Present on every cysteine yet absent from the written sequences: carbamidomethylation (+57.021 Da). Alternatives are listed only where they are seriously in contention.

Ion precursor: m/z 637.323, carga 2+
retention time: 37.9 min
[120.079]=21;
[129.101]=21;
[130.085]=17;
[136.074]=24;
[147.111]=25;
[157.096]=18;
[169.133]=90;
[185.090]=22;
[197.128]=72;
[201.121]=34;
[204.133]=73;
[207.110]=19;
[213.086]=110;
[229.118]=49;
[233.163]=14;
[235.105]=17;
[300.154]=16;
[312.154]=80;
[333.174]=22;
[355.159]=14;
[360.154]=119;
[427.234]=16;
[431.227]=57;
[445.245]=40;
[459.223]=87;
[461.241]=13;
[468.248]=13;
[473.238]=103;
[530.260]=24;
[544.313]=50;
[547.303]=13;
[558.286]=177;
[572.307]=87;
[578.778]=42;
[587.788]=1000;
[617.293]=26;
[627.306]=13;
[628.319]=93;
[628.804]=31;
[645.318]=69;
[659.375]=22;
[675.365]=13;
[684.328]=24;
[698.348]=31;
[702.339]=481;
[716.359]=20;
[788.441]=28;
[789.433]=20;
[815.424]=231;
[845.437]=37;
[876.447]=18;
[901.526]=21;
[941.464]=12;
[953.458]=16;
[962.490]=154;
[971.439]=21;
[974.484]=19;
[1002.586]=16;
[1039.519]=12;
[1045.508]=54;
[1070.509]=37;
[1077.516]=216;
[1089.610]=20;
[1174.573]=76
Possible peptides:
1. VPDFLGSPGAEGK, confident
PTMs: none; Share of listed intensity explained: 87%; Neutral mass: 1272.631 Da; Order taken from the database: P8-A10
Fragment assignments: y1 +K 147.111, y2 +G 204.133, y3 +E 333.174, y6 +PGA 558.286, y7 +S 645.318, y8 +G 702.339, y9 +L 815.424, y10 +F 962.490, y11 +D 1077.516, y12 +P 1174.573, y12++ 587.788, b2 +VP 197.128, b3 +D 312.154, b4 +F 459.223, b5 +L 572.307, b7 +GS 716.359, b10 +PGA 941.464, b11 +E 1070.509, y1-H2O 129.101, y1-NH3 130.085, y7-H2O 627.306, y8-H2O 684.328, y10-NH3++ 473.238, y11-H2O++ 530.260, y12-H2O++ 578.778, b7-H2O 698.348, a2 169.133, a4 431.227, a5 544.313, prec-H2O++ 628.319, prec-NH3++ 628.804, internal-SP-CO 157.096, internal-SP 185.090, internal-PD 213.086, internal-PGAE 355.159, internal-PDF 360.154, internal-PDFLGS 617.293, imm. F 120.079

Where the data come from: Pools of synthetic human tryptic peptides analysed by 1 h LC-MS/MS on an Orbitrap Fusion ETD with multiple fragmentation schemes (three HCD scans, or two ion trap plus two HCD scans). Recorded for this sample: run type: standard. The method of fragmentation was HCD. Material: synthetic peptides.